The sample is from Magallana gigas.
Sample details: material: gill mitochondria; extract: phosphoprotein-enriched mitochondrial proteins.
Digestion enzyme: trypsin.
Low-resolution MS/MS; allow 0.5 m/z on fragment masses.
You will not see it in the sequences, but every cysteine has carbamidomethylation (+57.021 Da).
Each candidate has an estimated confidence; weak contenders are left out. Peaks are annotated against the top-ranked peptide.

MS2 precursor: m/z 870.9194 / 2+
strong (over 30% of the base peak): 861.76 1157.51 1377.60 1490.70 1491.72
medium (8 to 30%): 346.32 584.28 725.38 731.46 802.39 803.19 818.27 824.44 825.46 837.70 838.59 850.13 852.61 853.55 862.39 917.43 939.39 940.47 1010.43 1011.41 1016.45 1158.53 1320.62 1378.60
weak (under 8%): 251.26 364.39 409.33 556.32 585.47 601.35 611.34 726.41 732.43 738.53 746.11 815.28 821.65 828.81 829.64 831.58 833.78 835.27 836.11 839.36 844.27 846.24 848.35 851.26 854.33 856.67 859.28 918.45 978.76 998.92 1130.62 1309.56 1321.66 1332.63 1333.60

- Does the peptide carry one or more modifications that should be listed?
  No.

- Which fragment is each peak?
  409.33 y3+ +AYR | 611.34 y5+ +SD | 725.38 y6+ +N | 824.44 y7+ +V | 939.39 y8+ +D | 1010.43 y9+ +A | 1157.51 y10+ +F | 1320.62 y11+ +Y | 1377.60 y12+ +G | 1490.70 y13+ +I | 251.26 b2+ +HI | 584.28 b5+ +IGY | 731.46 b6+ +F | 802.39 b7+ +A | 917.43 b8+ +D | 1016.45 b9+ +V | 1130.62 b10+ +N | 1332.63 b12+ +SD | 346.32 b3-H2O+ | 556.32 a5+ | 861.76 p-H2O++ | 585.47 b5+ iso1 | 726.41 y6+ iso1 | 732.43 b6+ iso1 | 825.46 y7+ iso1 | 918.45 b8+ iso1 | 940.47 y8+ iso1 | 1011.41 y9+ iso1 | 1158.53 y10+ iso1 | 1321.66 y11+ iso1 | 1333.60 b12+ iso1 | 1378.60 y12+ iso1 | 1491.72 y13+ iso1

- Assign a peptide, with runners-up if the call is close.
  HIIGYFADVNSDAYR
Match probability: 99%
Lower-ranked matches: n/a

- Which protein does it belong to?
  Thioredoxin domain-containing protein (A0A8W8KVI2), residues 162 to 176 (other genes whose proteins hold it: 1).

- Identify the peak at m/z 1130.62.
  The identity of the m/z 1130.62 peak is b10+: the first 10 residues (HIIGYFADVN), charge 1+.

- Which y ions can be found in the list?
  y3, y5, y6, y7, y8, y9, y10, y11, y12 and y13.

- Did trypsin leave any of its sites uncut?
  There are none.